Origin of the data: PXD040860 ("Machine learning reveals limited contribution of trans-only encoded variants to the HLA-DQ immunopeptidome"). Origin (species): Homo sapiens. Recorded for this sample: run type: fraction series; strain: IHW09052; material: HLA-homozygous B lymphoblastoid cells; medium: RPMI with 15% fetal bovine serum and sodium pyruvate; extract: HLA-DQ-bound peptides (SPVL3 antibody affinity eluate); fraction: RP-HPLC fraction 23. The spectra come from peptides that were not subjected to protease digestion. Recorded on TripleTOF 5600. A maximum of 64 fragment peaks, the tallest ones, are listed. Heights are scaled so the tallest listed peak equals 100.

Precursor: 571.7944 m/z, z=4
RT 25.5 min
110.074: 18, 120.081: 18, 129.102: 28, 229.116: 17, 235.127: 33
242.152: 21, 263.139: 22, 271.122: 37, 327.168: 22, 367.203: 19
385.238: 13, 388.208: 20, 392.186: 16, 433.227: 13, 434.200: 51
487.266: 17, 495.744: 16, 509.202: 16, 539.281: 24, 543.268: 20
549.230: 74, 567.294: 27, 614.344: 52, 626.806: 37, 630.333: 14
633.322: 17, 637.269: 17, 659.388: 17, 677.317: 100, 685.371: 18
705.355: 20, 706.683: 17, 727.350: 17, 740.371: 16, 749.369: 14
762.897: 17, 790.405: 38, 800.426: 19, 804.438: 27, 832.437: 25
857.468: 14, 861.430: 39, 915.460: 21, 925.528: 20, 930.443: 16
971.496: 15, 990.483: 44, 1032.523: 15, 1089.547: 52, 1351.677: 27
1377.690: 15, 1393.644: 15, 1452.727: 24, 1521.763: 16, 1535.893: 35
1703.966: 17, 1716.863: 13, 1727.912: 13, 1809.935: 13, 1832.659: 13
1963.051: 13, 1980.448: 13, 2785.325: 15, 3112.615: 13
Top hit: DRVKDFATVYVEAIKDSGRD (confidence 98%)
PTMs: none
Molecular formula: C99H158N28O34
Monoisotopic mass: 2283.1495 Da
Precursor mass error: -0.5 ppm
Explained intensity: 44%
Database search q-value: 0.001
From protein: Apolipoprotein A-I (APOA1, P15497)
Residues: 32-51
Taxon: Bos taurus
Measured neutral mass: 2283.148 Da
Order not shown by the fragments: D1-A7, S17-D20
Explained peaks:
110.074: 18 ?, 120.081: 18 F immonium, 129.102: 28 ?, 229.116: 17 int VE, 235.127: 33 ?
242.152: 21 ?, 263.139: 22 int VY, 271.122: 37 ?, 327.168: 22 ?, 367.203: 19 ?
385.238: 13 ?, 388.208: 20 ?, 392.186: 16 ?, 433.227: 13 ?, 434.200: 51 y4
487.266: 17 ?, 495.744: 16 y9 2+, 509.202: 16 ?, 539.281: 24 ?, 543.268: 20 ?
549.230: 74 y5, 567.294: 27 p-H2O 4+, 614.344: 52 ?, 626.806: 37 y11 2+, 630.333: 14 ?
633.322: 17 ?, 637.269: 17 ?, 659.388: 17 ?, 677.317: 100 y6, 685.371: 18 ?
705.355: 20 ?, 706.683: 17 ?, 727.350: 17 ?, 740.371: 16 ?, 749.369: 14 ?
762.897: 17 ?, 790.405: 38 y7, 800.426: 19 ?, 804.438: 27 b14 2+, 832.437: 25 b7
857.468: 14 ?, 861.430: 39 y8, 915.460: 21 b8-H2O, 925.528: 20 ?, 930.443: 16 ?
971.496: 15 ?, 990.483: 44 y9, 1032.523: 15 ?, 1089.547: 52 y10, 1351.677: 27 y12
1377.690: 15 ?, 1393.644: 15 ?, 1452.727: 24 y13, 1521.763: 16 ?, 1535.893: 35 ?
1703.966: 17 ?, 1716.863: 13 ?, 1727.912: 13 ?, 1809.935: 13 ?, 1832.659: 13 ?
1963.051: 13 ?, 1980.448: 13 ?, 2785.325: 15 ?, 3112.615: 13 ?